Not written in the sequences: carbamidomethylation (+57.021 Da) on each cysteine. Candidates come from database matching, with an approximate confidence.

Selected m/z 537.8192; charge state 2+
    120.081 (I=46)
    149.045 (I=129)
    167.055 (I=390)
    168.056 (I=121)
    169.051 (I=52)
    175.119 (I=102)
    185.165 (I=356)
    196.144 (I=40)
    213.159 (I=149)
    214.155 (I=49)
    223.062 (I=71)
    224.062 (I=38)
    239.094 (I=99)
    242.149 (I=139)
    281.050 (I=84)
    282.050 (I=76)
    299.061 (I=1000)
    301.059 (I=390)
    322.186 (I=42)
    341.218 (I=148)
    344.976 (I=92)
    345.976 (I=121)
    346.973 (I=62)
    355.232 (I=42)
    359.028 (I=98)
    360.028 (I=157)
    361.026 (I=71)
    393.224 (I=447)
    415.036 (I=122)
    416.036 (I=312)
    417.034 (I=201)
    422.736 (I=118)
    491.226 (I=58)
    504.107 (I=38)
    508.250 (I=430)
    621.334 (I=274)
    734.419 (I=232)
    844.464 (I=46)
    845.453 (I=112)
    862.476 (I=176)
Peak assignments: 120.081 = Imm-F; 175.119 = y1; 185.165 = a2; 213.159 = b2; 322.186 = y2; 341.218 = b3; 355.232 = internal LQL; 393.224 = y3; 491.226 = y4-NH3; 508.250 = y4; 621.334 = y5; 734.419 = y6; 845.453 = y7-NH3; 862.476 = y7
Proposed sequence: VLQLIN[Deamidated]AFR (confidence 0.99)
Mods: deamidation on N6
Elemental formula: C50H83N13O13
Calculated monoisotopic mass: 1073.6233 Da
Precursor error: +0.5 ppm
Measured neutral mass: 1073.624 Da
Stretches of unproven order: V1-L2

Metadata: Enzyme used for proteolysis: trypsin. Spectra from Q Exactive, fragmentation method HCD.